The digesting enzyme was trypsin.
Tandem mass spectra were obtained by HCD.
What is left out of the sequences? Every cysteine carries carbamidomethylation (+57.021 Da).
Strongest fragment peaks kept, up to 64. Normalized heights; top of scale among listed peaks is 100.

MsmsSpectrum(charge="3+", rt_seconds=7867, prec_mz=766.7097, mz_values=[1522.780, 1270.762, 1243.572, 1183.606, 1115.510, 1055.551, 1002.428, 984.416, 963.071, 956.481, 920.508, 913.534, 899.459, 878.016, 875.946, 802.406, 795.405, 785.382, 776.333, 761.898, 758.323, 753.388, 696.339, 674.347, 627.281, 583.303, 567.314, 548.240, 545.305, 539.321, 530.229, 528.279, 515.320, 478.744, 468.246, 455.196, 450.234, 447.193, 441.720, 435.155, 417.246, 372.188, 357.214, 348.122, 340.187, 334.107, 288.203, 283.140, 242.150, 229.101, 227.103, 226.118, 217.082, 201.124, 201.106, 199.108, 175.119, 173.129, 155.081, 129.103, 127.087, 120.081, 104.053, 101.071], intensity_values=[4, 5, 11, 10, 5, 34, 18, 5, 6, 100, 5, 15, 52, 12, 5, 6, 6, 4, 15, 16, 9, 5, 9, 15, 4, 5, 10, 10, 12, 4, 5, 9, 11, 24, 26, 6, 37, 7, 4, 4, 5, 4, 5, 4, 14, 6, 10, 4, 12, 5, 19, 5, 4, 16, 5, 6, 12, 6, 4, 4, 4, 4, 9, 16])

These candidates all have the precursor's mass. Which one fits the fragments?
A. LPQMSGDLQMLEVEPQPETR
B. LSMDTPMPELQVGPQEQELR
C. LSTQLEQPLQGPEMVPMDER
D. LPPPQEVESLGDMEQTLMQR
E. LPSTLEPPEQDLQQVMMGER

B
Matches among the b and y ions: 1 for A, 23 for B, 2 for C, 1 for D and 1 for E.

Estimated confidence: confident
Peak identities:
175.119: y1
288.203: y2
417.246: y3
545.305: y4
674.347: y5
802.406: y6
899.459: y7
450.234: y7++
956.481: y8
478.744: y8++
1055.551: y9
528.279: y9++
1183.606: y10
1522.780: y13
761.898: y13++
875.946: y15++
201.124: b2
447.193: b4
548.240: b5
776.333: b7
1002.428: b9
1115.510: b10
1243.572: b11
785.382: y6-NH3
441.720: y7-NH3++
583.303: y10-H2O++
753.388: y13-NH3++
530.229: b5-H2O
627.281: b6-H2O
758.323: b7-H2O
984.416: b9-H2O
173.129: a2
127.087: internal GP-CO
155.081: internal GP
199.108: internal TP
201.106: internal PM-CO
217.082: internal DT
226.118: internal PQ
227.103: internal PE
229.101: internal PM
242.150: internal LQ
283.140: internal GPQ
334.107: internal SMD
340.187: internal PEL
348.122: internal MDT
435.155: internal SMDT
455.196: internal PMPE
468.246: internal PELQ
567.314: internal PELQV
696.339: internal PMPELQ
101.071: imm Q
104.053: imm M